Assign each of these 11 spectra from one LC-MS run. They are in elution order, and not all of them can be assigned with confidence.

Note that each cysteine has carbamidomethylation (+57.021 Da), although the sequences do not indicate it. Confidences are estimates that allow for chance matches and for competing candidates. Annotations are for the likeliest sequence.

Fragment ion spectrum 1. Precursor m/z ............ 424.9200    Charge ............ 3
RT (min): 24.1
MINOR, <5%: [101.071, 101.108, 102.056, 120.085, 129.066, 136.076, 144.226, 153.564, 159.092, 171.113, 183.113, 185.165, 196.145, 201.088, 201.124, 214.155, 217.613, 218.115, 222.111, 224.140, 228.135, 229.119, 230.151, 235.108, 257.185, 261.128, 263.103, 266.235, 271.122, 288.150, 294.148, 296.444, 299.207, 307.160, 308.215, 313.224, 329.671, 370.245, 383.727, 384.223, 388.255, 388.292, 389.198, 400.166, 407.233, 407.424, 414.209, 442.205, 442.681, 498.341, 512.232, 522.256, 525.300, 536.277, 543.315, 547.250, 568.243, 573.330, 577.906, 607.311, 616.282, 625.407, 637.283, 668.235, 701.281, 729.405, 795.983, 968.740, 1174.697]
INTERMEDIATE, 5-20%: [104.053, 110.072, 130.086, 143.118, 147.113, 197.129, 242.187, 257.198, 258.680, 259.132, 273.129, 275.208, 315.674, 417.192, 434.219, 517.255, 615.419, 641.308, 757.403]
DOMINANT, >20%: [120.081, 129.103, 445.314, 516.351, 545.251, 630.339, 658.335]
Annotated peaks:
147.113: y1 +K
275.208: y2 +K
388.292: y3 +L
445.314: y4 +G
516.351: y5 +A
258.680: y5 2+
615.419: y6 +V
308.215: y6 2+
288.150: b2 +MR
417.192: b3 +E
545.251: b4 +Q
273.129: b4 2+
658.335: b5 +L
329.671: b5 2+
757.403: b6 +V
129.103: y1-H2O
130.086: y1-NH3
257.198: y2-H2O
271.122: b2-NH3
400.166: b3-NH3
641.308: b5-NH3
389.198: a3
517.255: a4
630.339: a5
729.405: a6
129.066: internal AG
143.118: internal VA-CO
171.113: internal VA
228.135: internal VAG
242.187: internal LK
299.207: internal GLK
370.245: internal AGLK
414.209: internal REQ
101.071: immonium Q
101.108: immonium K
102.056: immonium E
104.053: immonium M
Interpretation: MREQLVAGLKK, 0.99
Elemental formula: C55H101N17O15S
Matched intensity: 74%
Bond coverage: 9 of 10

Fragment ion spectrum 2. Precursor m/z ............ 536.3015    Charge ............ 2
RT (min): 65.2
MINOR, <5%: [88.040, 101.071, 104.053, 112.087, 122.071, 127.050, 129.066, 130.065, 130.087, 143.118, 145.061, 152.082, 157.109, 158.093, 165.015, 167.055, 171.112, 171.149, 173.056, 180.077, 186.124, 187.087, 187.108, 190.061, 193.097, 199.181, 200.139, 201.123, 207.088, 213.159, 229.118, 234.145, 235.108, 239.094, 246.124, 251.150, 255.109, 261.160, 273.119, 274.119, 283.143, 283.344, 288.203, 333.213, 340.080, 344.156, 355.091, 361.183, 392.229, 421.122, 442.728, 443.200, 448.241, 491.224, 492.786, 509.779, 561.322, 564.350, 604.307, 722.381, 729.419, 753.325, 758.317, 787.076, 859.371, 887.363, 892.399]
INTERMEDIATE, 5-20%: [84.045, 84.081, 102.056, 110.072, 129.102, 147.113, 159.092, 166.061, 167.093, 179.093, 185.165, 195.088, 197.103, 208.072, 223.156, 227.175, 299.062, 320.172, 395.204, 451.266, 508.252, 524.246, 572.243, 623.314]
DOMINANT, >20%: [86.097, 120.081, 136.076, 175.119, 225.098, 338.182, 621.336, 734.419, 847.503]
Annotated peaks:
175.119: y1 +R
361.183: y3 +AD
508.252: y4 +F
621.336: y5 +L
734.419: y6 +L
847.503: y7 +L
492.786: y8 2+ +H
225.098: b2 +SH
338.182: b3 +L
451.266: b4 +L
564.350: b5 +L
157.109: y1-H2O
158.093: y1-NH3
273.119: y2-NH3
344.156: y3-NH3
491.224: y4-NH3
604.307: y5-NH3
207.088: b2-H2O
320.172: b3-H2O
197.103: a2
199.181: internal LL-CO
223.156: internal HL-CO
227.175: internal LL
251.150: internal HL
261.160: internal LF
86.097: immonium L/I
88.040: immonium D
110.072: immonium H
112.087: immonium R-NH3
120.081: immonium F
Interpretation: SHLLLFADR, 0.99
Elemental formula: C49H78N14O13
Matched intensity: 62%
Bond coverage: 7 of 8
Apparently also in the isolation window: RDNGEWEVVEGYR (3+), giving y3 395.204, b4 443.200, y4 524.246, b5 572.243, y5 623.314, y6 722.381, b6 758.317, b7 887.363

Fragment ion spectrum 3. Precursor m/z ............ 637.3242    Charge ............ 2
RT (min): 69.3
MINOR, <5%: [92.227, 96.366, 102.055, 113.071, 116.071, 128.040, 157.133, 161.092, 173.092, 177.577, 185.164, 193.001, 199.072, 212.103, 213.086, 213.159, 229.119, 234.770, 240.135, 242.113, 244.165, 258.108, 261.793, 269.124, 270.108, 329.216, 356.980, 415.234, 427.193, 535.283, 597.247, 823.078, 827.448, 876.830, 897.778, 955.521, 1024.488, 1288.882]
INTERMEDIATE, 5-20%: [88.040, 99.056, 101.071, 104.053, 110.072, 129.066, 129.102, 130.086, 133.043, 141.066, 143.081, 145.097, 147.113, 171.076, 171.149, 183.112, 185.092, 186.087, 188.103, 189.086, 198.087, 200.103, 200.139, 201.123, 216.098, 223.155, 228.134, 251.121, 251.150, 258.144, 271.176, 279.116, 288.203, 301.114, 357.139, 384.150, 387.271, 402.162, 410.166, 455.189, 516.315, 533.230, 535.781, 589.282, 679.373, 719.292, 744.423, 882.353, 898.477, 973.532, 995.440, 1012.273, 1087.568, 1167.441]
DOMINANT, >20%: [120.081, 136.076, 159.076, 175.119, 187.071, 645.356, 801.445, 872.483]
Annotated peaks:
175.119: y1 +R
288.203: y2 +L
387.271: y3 +V
516.315: y4 +E
645.356: y5 +E
744.423: y6 +V
801.445: y7 +G
872.483: y8 +A
973.532: y9 +T
1087.568: y10 +N
187.071: b2 +DA
301.114: b3 +N
402.162: b4 +T
271.176: y2-NH3
955.521: y9-H2O
535.283: y10-H2O 2+
535.781: y10-NH3 2+
384.150: b4-H2O
455.189: b5-H2O
88.040: a1
159.076: a2
101.071: internal AG-CO
129.066: internal AG
145.097: internal TA-CO
173.092: internal TA
185.164: internal VL-CO
186.087: internal AN
188.103: internal NT-CO
198.087: internal NT-H2O
201.123: internal VE-CO
213.159: internal VL
216.098: internal NT
228.134: internal AGV
229.119: internal VE
102.055: immonium E
Interpretation: DANTAGVEEVLR, 0.99
Elemental formula: C52H88N16O21
Matched intensity: 53%
Bond coverage: 10 of 11

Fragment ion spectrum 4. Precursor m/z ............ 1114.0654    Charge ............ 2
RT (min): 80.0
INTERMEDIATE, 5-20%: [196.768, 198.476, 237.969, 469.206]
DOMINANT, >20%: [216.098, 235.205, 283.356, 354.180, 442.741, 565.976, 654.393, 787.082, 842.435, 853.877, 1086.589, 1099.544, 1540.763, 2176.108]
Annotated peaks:
842.435: y7
1099.544: y10 +DAA
1540.763: y14
216.098: b2 +SQ
354.180: internal PQQ
469.206: internal PQQD
Interpretation: SQLTGTVNVEVDAAPQQDLNK, 0.60

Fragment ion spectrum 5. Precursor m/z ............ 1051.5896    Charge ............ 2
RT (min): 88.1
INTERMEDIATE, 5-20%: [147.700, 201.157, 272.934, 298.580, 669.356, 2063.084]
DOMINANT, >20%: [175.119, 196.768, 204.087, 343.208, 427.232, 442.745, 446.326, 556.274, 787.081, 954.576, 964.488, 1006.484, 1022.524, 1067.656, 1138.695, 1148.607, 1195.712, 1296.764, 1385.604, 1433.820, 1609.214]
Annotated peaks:
175.119: y1 +R
954.576: y9
1067.656: y10 +L
1138.695: y11 +A
1195.712: y12 +G
1296.764: y13 +T
1433.820: y14 +H
427.232: b4
556.274: b5 +E
669.356: b6 +L
964.488: b9 +HTG
1148.607: b11 +AL
Interpretation: VQQAELHTGALPSIQAVALR, 0.90
Elemental formula: C92H156N28O28
Matched intensity: 65%
Bond coverage: 9 of 19

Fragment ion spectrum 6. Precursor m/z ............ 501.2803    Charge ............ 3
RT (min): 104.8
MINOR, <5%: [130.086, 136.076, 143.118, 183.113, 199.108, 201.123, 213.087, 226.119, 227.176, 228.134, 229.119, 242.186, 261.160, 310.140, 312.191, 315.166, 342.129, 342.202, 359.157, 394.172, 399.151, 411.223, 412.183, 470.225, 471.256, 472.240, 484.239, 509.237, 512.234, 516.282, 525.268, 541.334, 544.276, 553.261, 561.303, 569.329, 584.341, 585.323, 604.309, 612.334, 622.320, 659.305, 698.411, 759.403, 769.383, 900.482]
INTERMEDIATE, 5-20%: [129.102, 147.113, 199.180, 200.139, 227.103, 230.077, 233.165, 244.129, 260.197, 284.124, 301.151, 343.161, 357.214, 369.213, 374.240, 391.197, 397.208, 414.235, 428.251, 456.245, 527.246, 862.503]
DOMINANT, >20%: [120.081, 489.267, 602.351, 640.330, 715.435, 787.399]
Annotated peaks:
147.113: y1 +K
260.197: y2 +I
374.240: y3 +N
489.267: y4 +D
602.351: y5 +L
715.435: y6 +L
862.503: y7 +F
244.129: b2 +KD
470.225: b4 +PE
527.246: b5 +G
640.330: b6 +L
787.399: b7 +F
900.482: b8 +L
129.102: y1-H2O
130.086: y1-NH3
242.186: y2-H2O
357.214: y3-NH3
471.256: y4-H2O
472.240: y4-NH3
584.341: y5-H2O
585.323: y5-NH3
698.411: y6-NH3
226.119: b2-H2O
227.103: b2-NH3
509.237: b5-H2O
622.320: b6-H2O
769.383: b7-H2O
612.334: a6
759.403: a7
199.180: internal LL-CO
200.139: internal NI-CO
201.123: internal LD-CO
213.087: internal DP
227.176: internal LL
228.134: internal NI
229.119: internal LD
230.077: internal DN
233.165: internal LF-CO
261.160: internal LF
284.124: internal PEG
342.129: internal DPE
342.202: internal LLD
343.161: internal LDN
397.208: internal PEGL
399.151: internal DPEG
456.245: internal LLDN
544.276: internal PEGLF
120.081: immonium F
Interpretation: KDPEGLFLLDNIK, 0.99
Elemental formula: C69H112N16O21
Matched intensity: 86%
Bond coverage: 10 of 12

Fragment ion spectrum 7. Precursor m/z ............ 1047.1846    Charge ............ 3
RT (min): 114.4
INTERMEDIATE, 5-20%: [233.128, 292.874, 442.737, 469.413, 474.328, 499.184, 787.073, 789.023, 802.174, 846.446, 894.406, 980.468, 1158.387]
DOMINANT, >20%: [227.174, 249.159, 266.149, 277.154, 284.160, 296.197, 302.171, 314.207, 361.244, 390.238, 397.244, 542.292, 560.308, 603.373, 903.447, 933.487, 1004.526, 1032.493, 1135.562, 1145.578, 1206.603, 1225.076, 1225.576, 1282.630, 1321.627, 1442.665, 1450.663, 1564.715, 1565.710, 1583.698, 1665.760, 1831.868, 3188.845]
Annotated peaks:
903.447: y8
1032.493: y9 +E
1145.578: y10 +I
1282.630: y11 +H
1442.665: y12 +C
980.468: y16 2+
1225.076: y20 2+
277.154: b2 +IY
390.238: b3 +I
560.308: b5-H2O
249.159: a2
284.160: internal IST-H2O
302.171: internal IST
Interpretation: IYISTLPYTQEFQICHIEGTQQQVDK, 0.90
Elemental formula: C140H215N35O45S
Matched intensity: 33%
Bond coverage: 9 of 25
Apparently also in the isolation window: LLSLTNEDAMASNEELTIK (2+), giving b2 227.174, b3 314.207, y3 361.244, y4 474.328, y5 603.373, y8 933.487, y9 1004.526, y10 1135.562, y11 1206.603, y12 1321.627, y13 1450.663, y14 1564.715, y15 1665.760

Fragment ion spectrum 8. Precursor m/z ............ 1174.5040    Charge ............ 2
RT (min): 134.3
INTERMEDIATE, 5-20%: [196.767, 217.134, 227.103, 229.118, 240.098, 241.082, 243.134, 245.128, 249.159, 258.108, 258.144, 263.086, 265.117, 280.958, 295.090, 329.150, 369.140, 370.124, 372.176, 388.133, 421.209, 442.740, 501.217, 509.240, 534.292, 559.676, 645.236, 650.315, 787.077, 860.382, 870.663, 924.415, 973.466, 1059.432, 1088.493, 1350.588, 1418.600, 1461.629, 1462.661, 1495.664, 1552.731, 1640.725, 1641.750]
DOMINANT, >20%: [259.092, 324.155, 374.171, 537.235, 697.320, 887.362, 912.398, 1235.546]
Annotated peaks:
263.086: y2 +DE
912.398: y7
1235.546: y10 +PPE
1461.629: y12 +PE
243.134: b2 +IE
372.176: b3 +E
501.217: b4 +E
887.362: b7 +EQE
1418.600: b12-H2O
324.155: internal PEP
370.124: internal EEE-H2O
374.171: internal EPF
388.133: internal EEE
421.209: internal PEPP
537.235: internal PFEY
650.315: internal PFEYI
697.320: internal PPEPFE
Interpretation: IEEEEQEPEPPEPFEYIDE, 0.90
Elemental formula: C104H146N20O42
Matched intensity: 48%
Bond coverage: 7 of 18

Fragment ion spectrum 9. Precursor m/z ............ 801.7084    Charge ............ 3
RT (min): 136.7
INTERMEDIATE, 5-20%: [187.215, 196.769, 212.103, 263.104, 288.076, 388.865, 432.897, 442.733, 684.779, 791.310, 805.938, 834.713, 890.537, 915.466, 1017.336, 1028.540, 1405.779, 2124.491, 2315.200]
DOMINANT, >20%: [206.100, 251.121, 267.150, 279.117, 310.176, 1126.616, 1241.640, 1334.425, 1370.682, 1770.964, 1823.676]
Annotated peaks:
310.176: y2 +YK
1126.616: y9
1241.640: y10 +D
1370.682: y11 +E
279.117: b2 +MF
251.121: a2
Interpretation: MFFDTLYDEDVIKEEAFYK, 0.90
Elemental formula: C113H159N21O35S
Matched intensity: 34%
Bond coverage: 5 of 18

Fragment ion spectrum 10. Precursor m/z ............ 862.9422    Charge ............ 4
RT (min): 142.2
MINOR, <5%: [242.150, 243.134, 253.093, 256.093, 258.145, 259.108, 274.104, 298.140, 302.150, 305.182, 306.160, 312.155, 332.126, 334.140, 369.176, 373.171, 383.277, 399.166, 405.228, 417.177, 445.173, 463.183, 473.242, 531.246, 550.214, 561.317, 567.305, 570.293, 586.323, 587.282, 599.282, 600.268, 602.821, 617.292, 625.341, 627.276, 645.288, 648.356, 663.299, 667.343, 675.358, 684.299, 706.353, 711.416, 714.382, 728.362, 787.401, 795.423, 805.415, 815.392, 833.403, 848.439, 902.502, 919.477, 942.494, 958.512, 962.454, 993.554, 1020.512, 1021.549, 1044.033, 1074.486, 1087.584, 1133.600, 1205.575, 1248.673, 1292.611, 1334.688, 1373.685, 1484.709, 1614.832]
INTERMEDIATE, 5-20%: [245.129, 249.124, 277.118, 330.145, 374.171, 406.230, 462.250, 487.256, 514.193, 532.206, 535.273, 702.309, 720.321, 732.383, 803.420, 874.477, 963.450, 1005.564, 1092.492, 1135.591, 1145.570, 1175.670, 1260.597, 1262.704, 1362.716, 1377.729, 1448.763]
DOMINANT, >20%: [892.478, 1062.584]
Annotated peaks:
848.439: y7
919.477: y8 +A
1145.570: y10 +PE
1260.597: y11 +D
1373.685: y12 +I
1614.832: y14 +LQ
1044.033: y18 2+
383.277: b3 +LLR
711.416: b7
874.477: b8 +Y
1021.549: b9 +F
1135.591: b10 +N
1248.673: b11 +L
1362.716: b12 +N
1484.709: y13-NH3
993.554: a9
Interpretation: LLRPGSSYFNLNPFEVLQIDPEATDDELKK, 0.90
Elemental formula: C156H242N38O50
Matched intensity: 13%
Bond coverage: 13 of 29

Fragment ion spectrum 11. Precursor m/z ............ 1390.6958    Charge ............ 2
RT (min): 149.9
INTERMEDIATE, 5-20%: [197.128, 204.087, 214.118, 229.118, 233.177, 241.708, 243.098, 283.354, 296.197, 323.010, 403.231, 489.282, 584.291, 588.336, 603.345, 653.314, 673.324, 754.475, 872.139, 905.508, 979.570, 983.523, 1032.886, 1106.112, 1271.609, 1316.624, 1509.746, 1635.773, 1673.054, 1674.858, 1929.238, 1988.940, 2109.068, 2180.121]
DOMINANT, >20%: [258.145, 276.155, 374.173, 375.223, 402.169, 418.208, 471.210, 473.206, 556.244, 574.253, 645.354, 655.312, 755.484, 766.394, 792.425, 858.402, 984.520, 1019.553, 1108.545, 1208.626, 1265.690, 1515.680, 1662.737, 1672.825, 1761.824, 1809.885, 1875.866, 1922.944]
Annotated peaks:
403.231: y3 +VER
603.345: y5 +SL
983.523: y9
1208.626: y11 +PQ
1509.746: y14 +DSV
243.098: b2 +(+42.01)-AE
471.210: b4 +LD
584.291: b5 +L
653.314: b6-H2O
766.394: b7-H2O
Interpretation: (+42.01)-AELDLSLSDALTDSVPQPGPESLVER, 0.90
Elemental formula: C119H194N30O46
Matched intensity: 16%
Bond coverage: 8 of 25

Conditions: Source species: Dicentrarchus labrax. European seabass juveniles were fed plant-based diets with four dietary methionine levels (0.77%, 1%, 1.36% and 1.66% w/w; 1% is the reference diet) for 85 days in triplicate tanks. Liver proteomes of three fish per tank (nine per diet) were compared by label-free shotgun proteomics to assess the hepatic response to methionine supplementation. Protease for the digest: trypsin. Mass spectrometer: Q Exactive.